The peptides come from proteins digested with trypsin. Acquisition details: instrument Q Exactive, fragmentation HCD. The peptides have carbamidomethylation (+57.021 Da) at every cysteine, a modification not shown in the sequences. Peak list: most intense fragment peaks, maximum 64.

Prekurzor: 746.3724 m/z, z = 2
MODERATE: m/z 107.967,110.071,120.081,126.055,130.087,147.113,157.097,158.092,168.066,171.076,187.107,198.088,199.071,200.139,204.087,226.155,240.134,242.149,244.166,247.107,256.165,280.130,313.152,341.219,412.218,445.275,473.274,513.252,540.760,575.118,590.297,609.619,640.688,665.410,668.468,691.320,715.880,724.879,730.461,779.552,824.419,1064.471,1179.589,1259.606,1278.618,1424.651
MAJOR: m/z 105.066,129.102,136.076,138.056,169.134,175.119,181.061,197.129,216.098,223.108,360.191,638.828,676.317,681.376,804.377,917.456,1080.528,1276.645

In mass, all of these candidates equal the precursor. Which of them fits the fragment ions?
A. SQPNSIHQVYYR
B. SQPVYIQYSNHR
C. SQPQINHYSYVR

B. Ion types: b and y; matched: 7 for A, 14 for B and 8 for C.

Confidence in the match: 0.99
Labelled peaks:
m/z 175.119: y1
m/z 513.252: y4
m/z 676.317: y5
m/z 804.377: y6
m/z 917.456: y7
m/z 1080.528: y8
m/z 540.760: y8(2+)
m/z 1179.589: y9
m/z 590.297: y9(2+)
m/z 1276.645: y10
m/z 638.828: y10(2+)
m/z 216.098: b2
m/z 313.152: b3
m/z 412.218: b4
m/z 158.092: y1-NH3
m/z 1259.606: y10-NH3
m/z 198.088: b2-H2O
m/z 199.071: b2-NH3
m/z 169.134: int PV-CO
m/z 197.129: int PV
m/z 242.149: int IQ
m/z 360.191: int PVY
m/z 473.274: int PVYI
m/z 110.071: immonium H
m/z 136.076: immonium Y